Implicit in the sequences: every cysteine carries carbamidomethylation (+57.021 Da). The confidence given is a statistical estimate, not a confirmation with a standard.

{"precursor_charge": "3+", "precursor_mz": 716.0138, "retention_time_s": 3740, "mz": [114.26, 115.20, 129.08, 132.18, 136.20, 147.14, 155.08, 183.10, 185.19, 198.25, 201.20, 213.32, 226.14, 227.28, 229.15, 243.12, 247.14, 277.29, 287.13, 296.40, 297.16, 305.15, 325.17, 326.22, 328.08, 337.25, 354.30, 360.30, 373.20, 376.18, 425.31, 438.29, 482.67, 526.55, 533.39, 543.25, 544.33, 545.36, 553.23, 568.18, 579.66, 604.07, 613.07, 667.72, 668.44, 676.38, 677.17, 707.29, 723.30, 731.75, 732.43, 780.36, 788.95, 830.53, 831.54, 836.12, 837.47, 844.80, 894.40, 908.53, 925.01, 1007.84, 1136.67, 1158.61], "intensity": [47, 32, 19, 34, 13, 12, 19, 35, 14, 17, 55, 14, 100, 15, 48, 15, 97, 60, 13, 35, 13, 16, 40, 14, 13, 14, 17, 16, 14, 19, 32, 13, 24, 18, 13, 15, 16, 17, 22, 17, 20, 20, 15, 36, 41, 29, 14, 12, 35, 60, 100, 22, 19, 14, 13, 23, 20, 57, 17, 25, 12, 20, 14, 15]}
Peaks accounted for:
132.18 → y1 +I
247.14 → y2 +D
360.30 → y3 +L
305.15 → b2 +[Acetyl]-VY
376.18 → b3 +A
676.38 → b6 +GNE
568.18 → b10++
604.07 → b11++ +A
731.75 → b13++ +QQ
780.36 → b14++ +P
844.80 → b15++ +Q
894.40 → b16++ +V
287.13 → b2-H2O
277.29 → a2
114.26 → a1 or y1-H2O
667.72 → y12++ or b12++
136.20 → imm Y
Possible peptides:
1. [Acetyl]-VYAGNEHNHAAQQPQVLDI 85%
Mods: acetylation on the N-terminus
Formula: C93H140N28O31
Calculated mass: 2145.0239 Da
Precursor error: -2.0 ppm
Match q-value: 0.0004
Measured neutral mass: 2145.020 Da
Stretches of unproven order: V1-Y2, G4-E6, H7-A10

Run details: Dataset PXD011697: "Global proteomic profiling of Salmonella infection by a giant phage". The sample: organism: Salmonella enterica serovar Typhimurium; material: cells; medium: M9CA medium with glucose. The protein sample was treated with trypsin for digestion. The instrument used was Orbitrap Fusion Lumos. Fragment masses are of low resolution, good to about 0.5 m/z.